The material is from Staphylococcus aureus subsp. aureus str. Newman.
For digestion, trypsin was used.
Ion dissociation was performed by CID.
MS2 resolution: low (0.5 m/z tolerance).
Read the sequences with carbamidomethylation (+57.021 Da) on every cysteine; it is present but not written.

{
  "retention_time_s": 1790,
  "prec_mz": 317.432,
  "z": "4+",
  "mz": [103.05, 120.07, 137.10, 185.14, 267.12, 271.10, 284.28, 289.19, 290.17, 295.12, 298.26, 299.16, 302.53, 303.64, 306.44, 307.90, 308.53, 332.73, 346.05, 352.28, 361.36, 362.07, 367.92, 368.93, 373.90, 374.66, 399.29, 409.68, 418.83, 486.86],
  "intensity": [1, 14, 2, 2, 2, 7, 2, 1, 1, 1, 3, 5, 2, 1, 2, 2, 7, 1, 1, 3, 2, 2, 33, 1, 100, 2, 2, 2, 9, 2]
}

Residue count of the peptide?
Residue count: 10.

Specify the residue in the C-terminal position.
Arginine, i.e. R.

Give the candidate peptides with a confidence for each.
* FFK[Label:13C(6)15N(2)]GDK[Label:13C(6)15N(2)]ETLR[Label:13C(6)15N(4)] 0.99

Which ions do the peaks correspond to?
120.07 -> immonium F, 185.14 -> y1, 298.26 -> y2, 373.90 -> y9(3+), 399.29 -> y3, 418.83 -> y7(2+)

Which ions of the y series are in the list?
y1, y2, y3, y7 and y9.

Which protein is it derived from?
Bifunctional purine biosynthesis protein PurH (purH, A6QFT1), residues 187 to 196.